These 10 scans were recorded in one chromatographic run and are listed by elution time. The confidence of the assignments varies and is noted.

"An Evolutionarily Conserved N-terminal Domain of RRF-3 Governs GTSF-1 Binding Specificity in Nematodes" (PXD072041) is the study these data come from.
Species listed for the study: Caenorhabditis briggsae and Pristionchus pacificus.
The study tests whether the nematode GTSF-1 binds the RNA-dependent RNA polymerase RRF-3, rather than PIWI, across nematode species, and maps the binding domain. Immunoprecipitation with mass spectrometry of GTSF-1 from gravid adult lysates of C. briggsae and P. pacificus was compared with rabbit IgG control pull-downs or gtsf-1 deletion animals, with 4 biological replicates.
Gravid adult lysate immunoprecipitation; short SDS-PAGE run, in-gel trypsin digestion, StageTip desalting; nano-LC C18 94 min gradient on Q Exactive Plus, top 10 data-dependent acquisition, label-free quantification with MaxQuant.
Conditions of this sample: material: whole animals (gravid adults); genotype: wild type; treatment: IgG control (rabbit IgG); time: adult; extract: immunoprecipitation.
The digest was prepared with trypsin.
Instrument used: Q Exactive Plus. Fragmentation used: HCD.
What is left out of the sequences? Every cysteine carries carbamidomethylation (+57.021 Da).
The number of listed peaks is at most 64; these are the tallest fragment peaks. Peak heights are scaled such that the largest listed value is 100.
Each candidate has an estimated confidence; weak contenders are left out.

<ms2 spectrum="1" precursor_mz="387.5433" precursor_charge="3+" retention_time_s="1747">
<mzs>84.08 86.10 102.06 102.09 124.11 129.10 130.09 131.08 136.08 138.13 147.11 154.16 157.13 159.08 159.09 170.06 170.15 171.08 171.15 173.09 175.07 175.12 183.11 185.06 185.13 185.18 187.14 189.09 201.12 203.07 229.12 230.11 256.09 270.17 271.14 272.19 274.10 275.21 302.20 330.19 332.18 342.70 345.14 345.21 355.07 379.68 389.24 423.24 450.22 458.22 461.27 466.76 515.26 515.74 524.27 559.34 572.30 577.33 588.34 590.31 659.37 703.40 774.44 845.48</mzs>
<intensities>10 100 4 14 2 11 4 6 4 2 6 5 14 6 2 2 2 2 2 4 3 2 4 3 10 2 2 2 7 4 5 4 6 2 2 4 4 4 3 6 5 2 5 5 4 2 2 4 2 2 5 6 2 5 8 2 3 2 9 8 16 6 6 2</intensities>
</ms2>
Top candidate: LDSAAIEGEKK (near certain, 99%)
PTMs: none
Monoisotopic mass: 1159.6085 Da
Matched intensity: 68%
Organism: Pristionchus pacificus
Precursor neutral mass: 1159.608 Da
Termini: one end was not made by the enzyme
Order not shown by the fragments: G8-E9
Labelled peaks: y1 147.11 | y2 275.21 | y4 461.27 | y5 590.31 | y6 703.40 | y7 774.44 | y8 845.48 | y8²⁺ 423.24 | y9²⁺ 466.76 | y10²⁺ 524.27 | b2 229.12 | b5 458.22 | y1-H2O 129.10 | y1-NH3 130.09 | y5-H2O 572.30 | y10-H2O²⁺ 515.26 | a2 201.12 | internal-SA-CO 131.08 | internal-AI-CO 157.13 | internal-SA 159.08 | internal-DS-CO 175.07 | internal-DS-H2O 185.06 | internal-AI 185.13 | internal-DS 203.07 | internal-SAA 230.11 | internal-DSA-H2O 256.09 | internal-DSA 274.10 | internal-DSAA 345.14 | Imm-K-NH3 84.08 | Imm-L/I 86.10 | Imm-E 102.06

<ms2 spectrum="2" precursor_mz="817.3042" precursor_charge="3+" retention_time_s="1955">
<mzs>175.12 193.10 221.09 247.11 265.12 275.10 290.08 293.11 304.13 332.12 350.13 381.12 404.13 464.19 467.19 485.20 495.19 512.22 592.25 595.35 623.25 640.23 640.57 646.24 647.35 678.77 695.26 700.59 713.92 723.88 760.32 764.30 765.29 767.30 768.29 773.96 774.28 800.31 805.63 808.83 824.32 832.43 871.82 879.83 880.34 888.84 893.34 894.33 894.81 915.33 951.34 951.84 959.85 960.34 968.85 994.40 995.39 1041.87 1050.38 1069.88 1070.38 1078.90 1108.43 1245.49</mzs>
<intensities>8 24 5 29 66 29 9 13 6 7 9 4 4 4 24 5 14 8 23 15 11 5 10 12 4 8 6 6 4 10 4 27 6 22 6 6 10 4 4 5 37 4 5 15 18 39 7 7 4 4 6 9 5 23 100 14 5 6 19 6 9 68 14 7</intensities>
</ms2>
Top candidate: EYGYCENCQHNTEGDQCER as its M+1 isotope (near certain, 99%)
PTMs: only the fixed ones
Monoisotopic mass: 2447.8801 Da
Matched intensity: 76%
Organism: Pristionchus pacificus
Precursor neutral mass: 2448.891 Da (M+1 peak)
Order not shown by the fragments: C8-Q9, C17-E18
Labelled peaks: y1 175.12 | y3 464.19 | y4 592.25 | y6 764.30 | y7 893.34 | y8 994.40 | y9 1108.43 | y10 1245.49 | y10²⁺ 623.25 | y12²⁺ 767.30 | y13²⁺ 824.32 | y14²⁺ 888.84 | y15²⁺ 968.85 | y16²⁺ 1050.38 | y16³⁺ 700.59 | y17²⁺ 1078.90 | y18³⁺ 773.96 | b2 293.11 | b3 350.13 | b14²⁺ 871.82 | y11-NH3²⁺ 678.77 | y14-H2O²⁺ 879.83 | y14-NH3²⁺ 880.34 | y15-H2O²⁺ 959.85 | y15-NH3²⁺ 960.34 | y16-NH3²⁺ 1041.87 | y17-H2O²⁺ 1069.88 | y17-NH3²⁺ 1070.38 | b2-H2O 275.10 | b3-H2O 332.12 | b4-H2O 495.19 | a2 265.12 | internal-YG-CO 193.10 | internal-YG 221.09 | internal-CE 290.08 | internal-GYC 381.12 | internal-CEN 404.13

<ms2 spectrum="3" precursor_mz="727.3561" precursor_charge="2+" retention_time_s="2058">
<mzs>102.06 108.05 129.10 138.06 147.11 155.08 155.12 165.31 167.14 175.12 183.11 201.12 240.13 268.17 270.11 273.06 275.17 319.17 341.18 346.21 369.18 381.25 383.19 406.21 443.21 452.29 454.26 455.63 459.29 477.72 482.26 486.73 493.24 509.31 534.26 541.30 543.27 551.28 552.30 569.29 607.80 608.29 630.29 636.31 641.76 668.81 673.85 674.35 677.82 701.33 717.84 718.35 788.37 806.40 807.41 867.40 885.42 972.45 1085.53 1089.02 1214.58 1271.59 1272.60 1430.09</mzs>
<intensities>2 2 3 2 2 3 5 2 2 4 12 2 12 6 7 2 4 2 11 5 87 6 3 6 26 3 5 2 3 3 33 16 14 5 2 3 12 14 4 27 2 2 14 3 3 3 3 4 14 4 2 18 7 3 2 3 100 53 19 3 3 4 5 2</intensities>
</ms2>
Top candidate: [Delta:H(2)C(2)]-VGGELSPSAHSSSGR (likely, 70%)
Precursor neutral mass: 1452.698 Da
Labelled peaks: y1 175.12 | y3 319.17 | y4 406.21 | y5 493.24 | y6 630.29 | y7 701.33 | y8 788.37 | y9 885.42 | y9²⁺ 443.21 | y10 972.45 | y10²⁺ 486.73 | y11 1085.53 | y11²⁺ 543.27 | y12 1214.58 | y13 1271.59 | y13²⁺ 636.31 | b2 183.11 | b3 240.13 | b4 369.18 | b5 482.26 | b6 569.29 | y10-H2O²⁺ 477.72 | b6-H2O 551.28 | b9-H2O 806.40 | a2 155.12 | a4 341.18 | a5 454.26 | a6 541.30 | precursor-H2O²⁺ 718.35 | internal-LS 201.12 | Imm-E 102.06 | y13 iso1 1272.60

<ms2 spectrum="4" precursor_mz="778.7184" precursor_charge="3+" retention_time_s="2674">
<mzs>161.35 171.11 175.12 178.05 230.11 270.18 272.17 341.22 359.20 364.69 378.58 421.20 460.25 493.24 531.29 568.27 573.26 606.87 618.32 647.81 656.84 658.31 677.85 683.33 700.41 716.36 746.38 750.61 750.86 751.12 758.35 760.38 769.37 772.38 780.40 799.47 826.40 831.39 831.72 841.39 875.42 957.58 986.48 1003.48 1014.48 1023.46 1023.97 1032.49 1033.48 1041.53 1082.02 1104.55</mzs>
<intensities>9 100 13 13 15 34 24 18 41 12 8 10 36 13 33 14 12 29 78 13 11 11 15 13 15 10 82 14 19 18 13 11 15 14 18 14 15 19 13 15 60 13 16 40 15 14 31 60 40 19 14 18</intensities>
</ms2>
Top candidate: AVVPTTHATYSTTQEQSATSPR as its M+1 isotope (near certain, 99%)
PTMs: none
Monoisotopic mass: 2332.1295 Da
Matched intensity: 60%
Organism: Pristionchus pacificus
Precursor neutral mass: 2333.133 Da (M+1 peak)
Order not shown by the fragments: A1-V2, P4-Y10, S11-T13
Labelled peaks: y1 175.12 | y2 272.17 | y3 359.20 | y4 460.25 | y5 531.29 | y6 618.32 | y7 746.38 | y8 875.42 | y9 1003.48 | y19²⁺ 1032.49 | y20²⁺ 1082.02 | b2 171.11 | b3 270.18 | b10 1041.53 | y7-H2O²⁺ 364.69 | y9-H2O²⁺ 493.24 | y19-NH3²⁺ 1023.97 | b13-H2O²⁺ 656.84 | precursor-H2O³⁺ 772.38 | internal-TQ 230.11

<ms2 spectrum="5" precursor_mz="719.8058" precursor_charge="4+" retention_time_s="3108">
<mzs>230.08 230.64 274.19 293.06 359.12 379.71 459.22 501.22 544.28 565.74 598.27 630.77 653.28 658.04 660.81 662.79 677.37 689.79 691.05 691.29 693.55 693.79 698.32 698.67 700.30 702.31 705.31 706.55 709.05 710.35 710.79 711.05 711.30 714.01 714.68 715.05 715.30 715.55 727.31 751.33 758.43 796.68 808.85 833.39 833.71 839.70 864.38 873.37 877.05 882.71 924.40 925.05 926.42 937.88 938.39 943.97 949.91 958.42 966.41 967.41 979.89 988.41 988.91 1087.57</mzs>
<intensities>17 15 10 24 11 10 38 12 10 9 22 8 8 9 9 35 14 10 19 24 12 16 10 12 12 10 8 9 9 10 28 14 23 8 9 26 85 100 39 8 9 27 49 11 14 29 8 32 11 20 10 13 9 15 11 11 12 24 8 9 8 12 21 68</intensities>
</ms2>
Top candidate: DNEEHFKTEEYEEYDVNEDERR as its M+1 isotope (near certain, 99%)
PTMs: none
Monoisotopic mass: 2874.1853 Da
Matched intensity: 52%
Precursor neutral mass: 2875.194 Da (M+1 peak)
Order not shown by the fragments: D1-N2, H5-K7, Y14-D15, V16-D19, E20-R22
Labelled peaks: y3²⁺ 230.64 | y7²⁺ 459.22 | y9²⁺ 598.27 | y10²⁺ 662.79 | y11²⁺ 727.31 | y12²⁺ 808.85 | y13²⁺ 873.37 | y14²⁺ 937.88 | y15²⁺ 988.41 | y18³⁺ 796.68 | y19³⁺ 839.70 | y20³⁺ 882.71 | b2 230.08 | b3 359.12 | b8²⁺ 501.22 | b9²⁺ 565.74 | b15²⁺ 979.89 | precursor-H2O⁴⁺ 715.05 | precursor-NH3⁴⁺ 715.30 | precursor-NH3⁴⁺ iso1 715.55 | y15²⁺ iso1 988.91

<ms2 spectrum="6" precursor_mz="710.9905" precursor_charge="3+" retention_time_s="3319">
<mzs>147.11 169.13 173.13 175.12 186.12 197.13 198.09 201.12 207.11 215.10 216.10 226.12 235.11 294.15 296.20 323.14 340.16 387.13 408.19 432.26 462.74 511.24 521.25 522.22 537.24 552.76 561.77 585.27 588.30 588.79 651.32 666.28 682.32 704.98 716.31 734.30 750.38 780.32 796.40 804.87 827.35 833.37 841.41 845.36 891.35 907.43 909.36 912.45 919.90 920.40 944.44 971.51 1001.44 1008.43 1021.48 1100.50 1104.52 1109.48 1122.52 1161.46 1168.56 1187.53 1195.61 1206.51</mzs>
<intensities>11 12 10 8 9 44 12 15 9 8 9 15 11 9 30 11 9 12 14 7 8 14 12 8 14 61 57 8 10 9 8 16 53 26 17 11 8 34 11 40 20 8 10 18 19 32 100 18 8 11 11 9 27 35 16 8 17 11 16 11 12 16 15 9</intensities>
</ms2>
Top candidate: VPVPECPQNTVENEENM[Oxidation]K as its M+1 isotope (near certain, 98%)
PTMs: oxidation on M17
Monoisotopic mass: 2128.9405 Da
Matched intensity: 56%
Organism: Pristionchus pacificus
Precursor neutral mass: 2129.950 Da (M+1 peak)
Order not shown by the fragments: V1-P2, P4-C6, P7-Q8
Labelled peaks: y1 147.11 | y2 294.15 | y3 408.19 | y4 537.24 | y5 666.28 | y6 780.32 | y7 909.36 | y8 1008.43 | y9 1109.48 | b2 197.13 | b3 296.20 | b6 682.32 | b8 907.43 | b9 1021.48 | b10 1122.52 | y7-CH4SO 845.36 | y7-H2O 891.35 | y8-CH4SO 944.44 | y12-NH3²⁺ 716.31 | b10-H2O 1104.52 | a2 169.13 | precursor-NH3³⁺ 704.98 | internal-TV-CO 173.13 | internal-NT-H2O 198.09 | internal-TV 201.12 | internal-NT 216.10 | internal-PQ 226.12 | internal-PQN 340.16 | internal-PEC 387.13

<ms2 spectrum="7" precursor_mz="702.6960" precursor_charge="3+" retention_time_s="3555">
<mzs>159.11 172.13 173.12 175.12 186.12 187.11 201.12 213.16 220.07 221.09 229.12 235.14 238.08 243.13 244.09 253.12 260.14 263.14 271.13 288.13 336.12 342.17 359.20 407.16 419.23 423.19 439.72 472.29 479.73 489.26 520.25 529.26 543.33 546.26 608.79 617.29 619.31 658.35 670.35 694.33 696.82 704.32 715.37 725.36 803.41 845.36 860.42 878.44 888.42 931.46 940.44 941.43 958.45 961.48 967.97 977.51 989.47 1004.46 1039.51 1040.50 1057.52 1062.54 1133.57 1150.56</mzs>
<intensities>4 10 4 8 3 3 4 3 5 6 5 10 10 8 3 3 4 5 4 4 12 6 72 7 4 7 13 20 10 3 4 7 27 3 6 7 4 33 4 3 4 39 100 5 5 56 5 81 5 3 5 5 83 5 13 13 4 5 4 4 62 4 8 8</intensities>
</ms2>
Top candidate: VAKATNDEGEIVYGDAIPSR as its M+1 isotope (likely, 75%); or VAKATNDEEGIVYGDAIPSR as its M+1 isotope (long shot, 15%)
Two adjacent residues could be the other way round.
Precursor neutral mass: 2105.066 Da (M+1 peak)
Labelled peaks (top candidate): y1 175.12 | y3 359.20 | y4 472.29 | y5 543.33 | y6 658.35 | y7 715.37 | y8 878.44 | y8²⁺ 439.72 | y9 977.51 | y9²⁺ 489.26 | y18²⁺ 967.97 | y3-NH3 342.17 | y8-H2O 860.42 | internal-IV 213.16 | internal-YG 221.09 | internal-VY-CO 235.14 | internal-EI 243.13 | internal-GDA 244.09 | internal-VY 263.14 | internal-YGD 336.12 | internal-YGDA 407.16

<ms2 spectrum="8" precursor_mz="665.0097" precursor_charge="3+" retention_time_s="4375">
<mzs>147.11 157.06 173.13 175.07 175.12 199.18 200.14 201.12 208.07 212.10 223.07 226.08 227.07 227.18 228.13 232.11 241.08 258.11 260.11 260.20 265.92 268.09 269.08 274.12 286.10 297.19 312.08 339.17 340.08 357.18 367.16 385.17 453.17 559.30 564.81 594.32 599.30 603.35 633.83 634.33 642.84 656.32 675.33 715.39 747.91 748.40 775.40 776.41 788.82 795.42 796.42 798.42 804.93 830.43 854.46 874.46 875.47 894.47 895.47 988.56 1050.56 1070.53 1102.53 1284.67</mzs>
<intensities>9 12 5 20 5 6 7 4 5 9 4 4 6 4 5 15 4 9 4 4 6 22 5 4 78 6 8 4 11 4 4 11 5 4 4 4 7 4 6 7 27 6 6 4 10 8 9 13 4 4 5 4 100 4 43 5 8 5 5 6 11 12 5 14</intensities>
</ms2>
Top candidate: [Acetyl]-DQVGGPLPHGVYQTGNALK (likely, 75%)
Precursor neutral mass: 1992.007 Da
Labelled peaks: y1 147.11 | y2 260.20 | y6 603.35 | y8 894.47 | y10 1050.56 | y11²⁺ 594.32 | y12 1284.67 | y12²⁺ 642.84 | y14²⁺ 747.91 | y15²⁺ 776.41 | y16²⁺ 804.93 | y17²⁺ 854.46 | b2 286.10 | b3 385.17 | y12-H2O²⁺ 633.83 | y16-NH3²⁺ 796.42 | b2-H2O 268.09 | b2-NH3 269.08 | b3-H2O 367.16 | a2 258.11 | a3 357.18 | internal-QV-CO 200.14 | internal-GGP 212.10 | internal-QV 228.13 | y12-H2O²⁺ iso1 634.33 | y8 iso1 895.47

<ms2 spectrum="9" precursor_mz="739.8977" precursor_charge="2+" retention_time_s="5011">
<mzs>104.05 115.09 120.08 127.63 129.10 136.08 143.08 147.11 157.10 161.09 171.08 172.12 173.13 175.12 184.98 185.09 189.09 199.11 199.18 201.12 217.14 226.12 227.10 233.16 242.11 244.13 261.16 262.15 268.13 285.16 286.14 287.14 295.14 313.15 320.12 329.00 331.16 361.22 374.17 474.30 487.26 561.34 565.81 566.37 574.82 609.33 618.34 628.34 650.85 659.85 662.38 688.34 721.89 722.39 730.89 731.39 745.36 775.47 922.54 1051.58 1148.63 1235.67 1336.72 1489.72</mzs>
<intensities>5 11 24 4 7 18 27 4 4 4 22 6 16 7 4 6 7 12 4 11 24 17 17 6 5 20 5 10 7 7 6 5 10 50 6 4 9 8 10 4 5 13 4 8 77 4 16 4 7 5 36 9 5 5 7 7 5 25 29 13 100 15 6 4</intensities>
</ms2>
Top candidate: AATSPEFITSLVSR (near certain, 99%)
PTMs: none
Monoisotopic mass: 1477.7777 Da
Matched intensity: 81%
Organism: Pristionchus pacificus
Precursor neutral mass: 1477.781 Da
Order not shown by the fragments: none
Labelled peaks: y1 175.12 | y2 262.15 | y3 361.22 | y4 474.30 | y5 561.34 | y6 662.38 | y7 775.47 | y8 922.54 | y9 1051.58 | y10 1148.63 | y10²⁺ 574.82 | y11 1235.67 | y11²⁺ 618.34 | y12 1336.72 | b2 143.08 | b3 244.13 | b4 331.16 | y10-H2O²⁺ 565.81 | y11-H2O²⁺ 609.33 | y12-H2O²⁺ 659.85 | b3-H2O 226.12 | b4-H2O 313.15 | a2 115.09 | precursor-H2O²⁺ 730.89 | internal-SP-CO 157.10 | internal-TS-CO 161.09 | internal-TS-H2O 171.08 | internal-SL-CO 173.13 | internal-SP 185.09 | internal-TS 189.09 | internal-PE-CO 199.11 | internal-SL 201.12 | internal-PE 227.10 | internal-FI-CO 233.16 | internal-FI 261.16 | internal-TSP-H2O 268.13 | internal-TSP 286.14 | internal-PEF 374.17 | internal-PEFI 487.26 | Imm-F 120.08 | precursor-H2O²⁺ iso1 731.39

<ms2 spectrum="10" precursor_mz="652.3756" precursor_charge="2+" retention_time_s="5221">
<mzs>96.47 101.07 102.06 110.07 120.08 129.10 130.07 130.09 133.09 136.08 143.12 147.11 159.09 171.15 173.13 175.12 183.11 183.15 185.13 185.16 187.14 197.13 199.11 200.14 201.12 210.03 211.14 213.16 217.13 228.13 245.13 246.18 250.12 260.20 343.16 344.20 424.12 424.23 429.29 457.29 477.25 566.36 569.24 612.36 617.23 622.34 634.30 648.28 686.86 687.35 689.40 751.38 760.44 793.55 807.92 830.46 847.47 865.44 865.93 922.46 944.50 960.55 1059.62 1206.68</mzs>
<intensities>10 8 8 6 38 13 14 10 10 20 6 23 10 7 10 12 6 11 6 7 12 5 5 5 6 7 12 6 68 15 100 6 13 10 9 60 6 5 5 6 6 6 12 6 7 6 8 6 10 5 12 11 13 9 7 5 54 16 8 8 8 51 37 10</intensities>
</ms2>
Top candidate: PFVISAGSWVLK (near certain, 99%)
PTMs: none
Monoisotopic mass: 1302.7336 Da
Matched intensity: 61%
Organism: Pristionchus pacificus
Precursor neutral mass: 1302.737 Da
Order not shown by the fragments: G7-V10
Labelled peaks: y1 147.11 | y2 260.20 | y6 689.40 | y7 760.44 | y8 847.47 | y8²⁺ 424.23 | y9 960.55 | y10 1059.62 | y11 1206.68 | b2 245.13 | b3 344.20 | b4 457.29 | y1-H2O 129.10 | y1-NH3 130.09 | a2 217.13 | a4 429.29 | internal-IS-CO 173.13 | internal-IS-H2O 183.11 | internal-VI-CO 185.16 | internal-IS 201.12 | internal-VI 213.16 | Imm-F 120.08 | Imm-W 159.09